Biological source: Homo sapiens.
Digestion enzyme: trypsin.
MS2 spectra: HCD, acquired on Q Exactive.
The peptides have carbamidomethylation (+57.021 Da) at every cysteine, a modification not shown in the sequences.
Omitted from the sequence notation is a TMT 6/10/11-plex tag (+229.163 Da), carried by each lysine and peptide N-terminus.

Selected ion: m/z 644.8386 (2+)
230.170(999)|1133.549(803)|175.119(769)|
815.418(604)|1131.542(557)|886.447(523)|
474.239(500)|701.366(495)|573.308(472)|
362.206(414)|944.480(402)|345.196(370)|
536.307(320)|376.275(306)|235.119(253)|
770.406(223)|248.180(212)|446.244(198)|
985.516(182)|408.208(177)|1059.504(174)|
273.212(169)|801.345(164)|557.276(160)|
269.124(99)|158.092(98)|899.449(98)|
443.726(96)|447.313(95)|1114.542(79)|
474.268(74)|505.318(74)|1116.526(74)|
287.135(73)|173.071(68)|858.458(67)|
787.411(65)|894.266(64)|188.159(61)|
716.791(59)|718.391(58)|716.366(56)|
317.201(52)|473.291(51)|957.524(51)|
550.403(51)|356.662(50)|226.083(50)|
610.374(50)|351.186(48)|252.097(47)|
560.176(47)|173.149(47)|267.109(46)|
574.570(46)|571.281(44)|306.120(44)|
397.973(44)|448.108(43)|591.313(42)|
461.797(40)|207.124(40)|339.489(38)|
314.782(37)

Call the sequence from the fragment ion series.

The neutral mass of the precursor (m/z 644.8386, 2+) is 1287.663 Da.

The y-ion series, read from the C-terminus, with a start of 19.018 (water plus a proton):
y1 175.119: +156.101 = R
y 474.268: +299.149 = possibly L/I + W (order not shown)
y 716.366: +242.098 = possibly N + Q (order not shown)
y 944.480: +228.114 = possibly D + L/I, or E + V (order not shown)
The gap from the last y ion to the whole peptide (MH+) is 344.19, which corresponds to D with the terminal +229.16

Beginning at a proton (1.007), read the b ions from the N-terminus:
b1 345.196: +344.189 = D with the terminal +229.16
b2 474.239: +129.043 = E
b3 573.308: +99.069 = V
b4 701.366: +128.058 = Q
b6 886.447: +185.081 = possibly A + N, or G + Q (order not shown)
b7 985.516: +99.069 = V
Gap from the last b ion to MH+ - H2O: 285.14 = possibly E + R, or V + W (order not shown)

b 701.366 plus y 474.268 differs from the neutral mass plus two protons by 114.04 = N
b 886.447 plus y 474.268 differs from the neutral mass plus two protons by 71.04 = A
b 985.516 plus y 175.119 differs from the neutral mass plus two protons by 129.04 = perhaps E

Putting the steps together: DEVQNAV[gap 129.04]R. This is not a full sequence.

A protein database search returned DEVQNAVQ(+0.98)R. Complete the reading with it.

- Q(+0.98): calculated 129.043, observed 129.04
Total: 1287.662 Da calculated, 1287.663 Da from the precursor.

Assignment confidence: 0.99
Peak labels: 175.119: y_1, 474.268: y_4, 716.366: y_6, 944.480: y_8, 345.196: b_1, 474.239: b_2, 573.308: b_3, 701.366: b_4, 886.447: b_6, 985.516: b_7, 158.092: y_1-NH3, 287.135: y_2-NH3, 571.281: y_5-NH3, 317.201: a_1, 446.244: a_2, 957.524: a_7, 230.170: cleaved tag